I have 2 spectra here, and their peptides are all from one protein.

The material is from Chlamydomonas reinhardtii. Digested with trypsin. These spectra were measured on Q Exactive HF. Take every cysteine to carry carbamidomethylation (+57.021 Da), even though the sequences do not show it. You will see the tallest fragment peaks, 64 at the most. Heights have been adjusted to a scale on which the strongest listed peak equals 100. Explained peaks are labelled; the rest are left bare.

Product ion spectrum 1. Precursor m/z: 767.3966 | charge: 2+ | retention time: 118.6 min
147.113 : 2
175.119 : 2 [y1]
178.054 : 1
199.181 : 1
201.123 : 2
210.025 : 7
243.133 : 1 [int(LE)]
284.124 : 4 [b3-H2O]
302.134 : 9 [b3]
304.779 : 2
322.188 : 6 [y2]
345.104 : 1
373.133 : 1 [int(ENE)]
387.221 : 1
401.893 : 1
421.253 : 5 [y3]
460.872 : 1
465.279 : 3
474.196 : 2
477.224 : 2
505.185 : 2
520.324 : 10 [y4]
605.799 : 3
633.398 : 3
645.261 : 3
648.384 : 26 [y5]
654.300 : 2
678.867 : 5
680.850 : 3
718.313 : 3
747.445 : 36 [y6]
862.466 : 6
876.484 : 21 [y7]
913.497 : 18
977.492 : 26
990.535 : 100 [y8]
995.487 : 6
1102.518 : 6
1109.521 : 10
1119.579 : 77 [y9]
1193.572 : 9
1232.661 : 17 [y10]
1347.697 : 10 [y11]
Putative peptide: VSDLENEVQVVFR [very strong]

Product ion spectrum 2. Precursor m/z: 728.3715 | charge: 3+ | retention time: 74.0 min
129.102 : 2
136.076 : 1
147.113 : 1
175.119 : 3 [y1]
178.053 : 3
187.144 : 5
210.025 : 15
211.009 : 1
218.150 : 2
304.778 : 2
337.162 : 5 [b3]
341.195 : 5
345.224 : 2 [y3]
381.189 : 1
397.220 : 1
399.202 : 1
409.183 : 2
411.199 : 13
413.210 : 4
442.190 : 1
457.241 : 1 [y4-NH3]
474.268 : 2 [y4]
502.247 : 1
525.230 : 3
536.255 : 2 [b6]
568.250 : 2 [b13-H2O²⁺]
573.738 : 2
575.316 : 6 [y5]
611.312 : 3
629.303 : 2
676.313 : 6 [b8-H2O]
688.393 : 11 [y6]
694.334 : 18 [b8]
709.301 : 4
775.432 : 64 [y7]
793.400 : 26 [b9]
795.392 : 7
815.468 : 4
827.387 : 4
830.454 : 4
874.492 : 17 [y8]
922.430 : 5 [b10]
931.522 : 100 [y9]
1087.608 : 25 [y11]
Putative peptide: AQHAGASAVESSGVGVSITEAVR [very strong]

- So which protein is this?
  galactinol--sucrose galactosyltransferase (CHLRE_16g666334v5, A0A2K3CTW5).

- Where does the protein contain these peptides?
  AQHAGASAVESSGVGVSITEAVR (504-526), VSDLENEVQVVFR (1169-1181).

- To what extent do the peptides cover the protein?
  3% of the protein: 36 of 1184 residues.